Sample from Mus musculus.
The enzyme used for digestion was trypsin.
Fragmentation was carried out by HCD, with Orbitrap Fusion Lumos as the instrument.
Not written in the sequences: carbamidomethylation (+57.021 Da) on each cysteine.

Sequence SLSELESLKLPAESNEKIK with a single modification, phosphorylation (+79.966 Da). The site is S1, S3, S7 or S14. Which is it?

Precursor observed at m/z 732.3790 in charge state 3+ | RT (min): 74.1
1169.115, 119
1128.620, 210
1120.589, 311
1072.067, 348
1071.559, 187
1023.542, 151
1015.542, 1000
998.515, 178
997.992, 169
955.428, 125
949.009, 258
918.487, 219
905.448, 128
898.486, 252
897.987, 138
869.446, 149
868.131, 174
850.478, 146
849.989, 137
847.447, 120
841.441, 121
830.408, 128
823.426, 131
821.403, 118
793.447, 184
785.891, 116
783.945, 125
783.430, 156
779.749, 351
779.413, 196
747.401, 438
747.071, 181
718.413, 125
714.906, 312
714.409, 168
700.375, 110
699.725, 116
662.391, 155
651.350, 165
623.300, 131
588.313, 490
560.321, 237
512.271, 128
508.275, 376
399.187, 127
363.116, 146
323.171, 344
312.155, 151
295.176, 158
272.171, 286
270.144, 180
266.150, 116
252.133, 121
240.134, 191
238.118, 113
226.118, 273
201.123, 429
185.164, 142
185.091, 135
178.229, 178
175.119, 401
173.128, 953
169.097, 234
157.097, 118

It is on S3, making the peptide SLS[Phospho]ELESLKLPAESNEKIK. S3 fits b2 at 201.123 and y17^2 at 997.992; the alternative, S1, fails to. The modification must be on S3, not on S7, to fit y14^2 at 793.447 and y15^2 at 849.989. Putting the modification on S3 matches y9^2 at 508.275, y8 at 918.487 and y9 at 1015.542; putting it on S14 does not.

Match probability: 0.98
Matched peaks: 718.41 -> y6 | 847.45 -> y7 | 918.49 -> y8 | 1015.54 -> y9 | 508.28 -> y9^2 | 1128.62 -> y10 | 793.45 -> y14^2 | 849.99 -> y15^2 | 997.99 -> y17^2 | 201.12 -> b2 | 998.52 -> y9-17 | 949.01 -> y17-98^2 | 270.14 -> b3-98 | 399.19 -> b4-98 | 512.27 -> b5-98 | 841.44 -> b8-98 | 173.13 -> a2 | 699.73 -> precursor-98^3